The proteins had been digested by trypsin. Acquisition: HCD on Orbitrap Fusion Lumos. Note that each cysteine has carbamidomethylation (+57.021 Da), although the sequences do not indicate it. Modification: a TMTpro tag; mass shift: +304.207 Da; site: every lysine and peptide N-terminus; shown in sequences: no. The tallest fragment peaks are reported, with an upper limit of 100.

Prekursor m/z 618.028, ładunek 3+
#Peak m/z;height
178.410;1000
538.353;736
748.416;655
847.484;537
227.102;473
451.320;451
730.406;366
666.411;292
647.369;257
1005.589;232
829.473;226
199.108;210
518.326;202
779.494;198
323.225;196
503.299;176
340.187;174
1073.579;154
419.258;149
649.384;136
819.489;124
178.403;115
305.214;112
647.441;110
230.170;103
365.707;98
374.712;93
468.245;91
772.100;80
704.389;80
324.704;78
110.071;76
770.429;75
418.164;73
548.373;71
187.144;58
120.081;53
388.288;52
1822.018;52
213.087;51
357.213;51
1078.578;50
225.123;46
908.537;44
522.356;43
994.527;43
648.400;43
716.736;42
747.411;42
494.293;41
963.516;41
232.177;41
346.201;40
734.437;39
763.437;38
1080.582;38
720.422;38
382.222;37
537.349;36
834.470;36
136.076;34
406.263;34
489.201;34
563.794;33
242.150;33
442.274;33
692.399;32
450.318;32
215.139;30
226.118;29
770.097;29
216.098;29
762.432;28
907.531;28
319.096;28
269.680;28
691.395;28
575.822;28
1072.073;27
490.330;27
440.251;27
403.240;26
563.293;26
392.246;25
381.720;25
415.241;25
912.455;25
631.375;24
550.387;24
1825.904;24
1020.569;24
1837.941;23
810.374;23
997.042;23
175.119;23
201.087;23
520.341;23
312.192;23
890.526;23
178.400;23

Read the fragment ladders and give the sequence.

The precursor sits at m/z 618.028 with charge 3+, so the neutral mass is 1851.062 Da.

y series (read from the C-terminus; start 19.018, water plus a proton):
y1 451.320: +432.302 = K(+304.21)
y2 538.353: +87.033 = S
y3 666.411: +128.058 = Q
y4 779.494: +113.083 = L/I
y5 908.537: +129.043 = E
y6 1005.589: +97.052 = P
From the end of the y ladder to the whole peptide (MH+): 846.48 = a gap of unknown composition

From the N-terminus, the b series, with one proton (1.007) as its origin:
b1 419.258: +418.251 = N with the terminal +304.21
b2 518.326: +99.068 = V
b3 647.369: +129.043 = E
b4 748.416: +101.047 = T
b5 847.484: +99.068 = V
b7 1073.579: +226.095 = a gap (could be E + P, in either order)

Answer: the peptide is NVETVPELQSK, with calculated mass 1851.060 Da. The steps do not tell L from I, so the letters chosen there are not shown by the ladders.

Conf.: confident
Fragment ions:
y1: 451.320
y2: 538.353
y2(2+): 269.680
y3: 666.411
y4: 779.494
y5: 908.537
y6: 1005.589
y6(2+): 503.299
b1: 419.258
b2: 518.326
b3: 647.369
b4: 748.416
b5: 847.484
b7: 1073.579
y2-H2O: 520.341
y3-H2O: 648.400
y3-NH3: 649.384
y3-H2O(2+): 324.704
y5-H2O: 890.526
y6-H2O(2+): 494.293
b4-H2O: 730.406
b5-H2O: 829.473
a2: 490.330
a4: 720.422
a5: 819.489
int PE-CO: 199.108
int QS: 216.098
int PE: 227.102
int LQ: 242.150
int PEL: 340.187
int PELQ: 468.245
intact tag: 305.214